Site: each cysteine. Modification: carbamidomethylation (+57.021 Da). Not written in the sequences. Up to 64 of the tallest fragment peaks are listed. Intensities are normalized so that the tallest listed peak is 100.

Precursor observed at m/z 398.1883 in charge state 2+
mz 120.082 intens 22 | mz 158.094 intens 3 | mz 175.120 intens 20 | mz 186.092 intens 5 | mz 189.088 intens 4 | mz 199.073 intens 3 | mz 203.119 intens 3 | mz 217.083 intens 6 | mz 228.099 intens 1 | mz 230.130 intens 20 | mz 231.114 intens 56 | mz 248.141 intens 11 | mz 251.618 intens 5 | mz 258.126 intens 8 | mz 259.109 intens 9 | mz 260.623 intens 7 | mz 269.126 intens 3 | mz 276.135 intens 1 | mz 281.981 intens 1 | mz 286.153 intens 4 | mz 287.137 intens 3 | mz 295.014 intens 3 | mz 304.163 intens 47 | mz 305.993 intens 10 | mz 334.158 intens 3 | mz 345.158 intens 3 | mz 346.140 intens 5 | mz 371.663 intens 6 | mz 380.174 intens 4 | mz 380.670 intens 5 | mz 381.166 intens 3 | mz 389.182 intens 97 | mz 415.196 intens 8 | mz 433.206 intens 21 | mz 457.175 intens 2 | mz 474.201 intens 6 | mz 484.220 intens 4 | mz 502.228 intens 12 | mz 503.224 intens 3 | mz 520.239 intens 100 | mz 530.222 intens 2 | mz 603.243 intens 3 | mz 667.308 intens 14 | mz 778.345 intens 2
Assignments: immonium F (120.08) | y1-NH3 (158.09) | y1 (175.12) | int SE-CO (189.09) | int SE-H2O (199.07) | int SE (217.08) | a2 (248.14) | y4-H2O++ (251.62) | b2-H2O (258.13) | b2-NH3 (259.11) | y4++ (260.62) | b2 (276.14) | y2-H2O (286.15) | y2-NH3 (287.14) | y2 (304.16) | y5++ (334.16) | b3-H2O (345.16) | b3-NH3 (346.14) | precursor-H2O++ (389.18) | y3-H2O (415.20) | y3 (433.21) | b4-H2O (474.20) | y4-H2O (502.23) | y4 (520.24) | b5-H2O (603.24) | y5 (667.31)
Peptide candidates:
1) QFSEER, 0.99
Modifications: none | Chemical formula: C33H50N10O13 | Monoisotopic mass: 794.3559 Da | Precursor mass error: +7.7 ppm | Backbone bonds with an ion: 5 of 5 | From protein: Flap endonuclease 1 (FEN1, P39748) | Organism: Homo sapiens | Observed mass: 794.362 Da | Order taken from the database: none

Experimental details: Source organism: Homo sapiens. The peptides result from digestion with trypsin. MS/MS fragmentation: HCD.